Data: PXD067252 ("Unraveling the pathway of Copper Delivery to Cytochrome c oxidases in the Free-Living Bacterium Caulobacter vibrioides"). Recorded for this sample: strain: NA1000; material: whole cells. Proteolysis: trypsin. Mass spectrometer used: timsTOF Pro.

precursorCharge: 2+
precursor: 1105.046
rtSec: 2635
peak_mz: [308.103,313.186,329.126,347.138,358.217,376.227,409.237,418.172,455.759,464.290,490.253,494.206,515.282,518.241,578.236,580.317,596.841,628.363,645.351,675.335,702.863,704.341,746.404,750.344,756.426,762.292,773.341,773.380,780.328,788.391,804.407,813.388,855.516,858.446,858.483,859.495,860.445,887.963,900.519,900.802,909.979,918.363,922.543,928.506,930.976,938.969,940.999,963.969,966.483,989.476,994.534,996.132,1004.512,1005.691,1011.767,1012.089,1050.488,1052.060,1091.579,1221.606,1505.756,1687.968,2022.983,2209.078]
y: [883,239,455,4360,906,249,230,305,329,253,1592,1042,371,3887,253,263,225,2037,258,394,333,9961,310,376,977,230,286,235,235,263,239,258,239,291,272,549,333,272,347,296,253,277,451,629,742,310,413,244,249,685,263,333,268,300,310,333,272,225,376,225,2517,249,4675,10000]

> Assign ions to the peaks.
| m/z | ion |
|---|---|
| 2209.078 | prec |
| 704.341 | y6 |
| 2022.983 | b18 |
| 347.138 | y3 |
| 518.241 | int PIFC(+57.02) |
| 1505.756 | b14 |
| 628.363 | b6 |
| 494.206 | y4 |
| 756.426 | b7 |
| 989.476 | y9 |
| 928.506 | b9 |
| 329.126 | y3-H2O |
| 675.335 | b12++ |
| 1091.579 | b10 |
| 515.282 | b5 |
| 900.519 | a9 |
| 860.445 | y8 |
| 858.446 | b16++ |

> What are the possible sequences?
KEGSLIQTAYEEGVPIFC(+57.02)PA - 99%

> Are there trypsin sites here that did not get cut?
1, located after K1.

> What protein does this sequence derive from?
Deoxyhypusine synthase-like protein (CC_0359, Q9AB72), residues 198 to 217.

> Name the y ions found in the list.
y3, y4, y6, y8 and y9.